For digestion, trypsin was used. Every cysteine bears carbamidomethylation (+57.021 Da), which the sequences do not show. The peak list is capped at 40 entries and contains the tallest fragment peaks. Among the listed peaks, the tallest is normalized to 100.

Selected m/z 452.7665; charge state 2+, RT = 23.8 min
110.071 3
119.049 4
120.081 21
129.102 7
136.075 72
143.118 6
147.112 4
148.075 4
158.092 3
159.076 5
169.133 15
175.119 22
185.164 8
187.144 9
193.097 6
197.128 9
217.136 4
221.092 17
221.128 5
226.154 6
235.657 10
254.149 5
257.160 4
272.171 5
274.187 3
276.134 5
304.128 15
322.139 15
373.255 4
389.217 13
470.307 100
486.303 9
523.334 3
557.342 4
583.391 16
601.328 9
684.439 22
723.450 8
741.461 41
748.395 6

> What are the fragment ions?
136.075 imm Y
158.092 y(1)-NH3
159.076 GT internal
169.133 PV-CO internal
175.119 y(1)
193.097 a(2)
197.128 PV internal
221.092 b(2)
235.657 y(4)^2
257.160 y(2)-NH3
274.187 y(2)
304.128 b(3)-H2O
322.139 b(3)
373.255 y(3)
470.307 y(4)
583.391 y(5)
684.439 y(6)
723.450 y(7)-H2O
741.461 y(7)

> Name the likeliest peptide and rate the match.
YGTLPVVR (confidence 99%)

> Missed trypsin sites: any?
None present.

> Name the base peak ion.
The ion at m/z 470.307 is y(4), corresponding to the last 4 residues (PVVR), charge 1+.

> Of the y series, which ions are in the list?
y1, y2, y3, y4, y5, y6 and y7.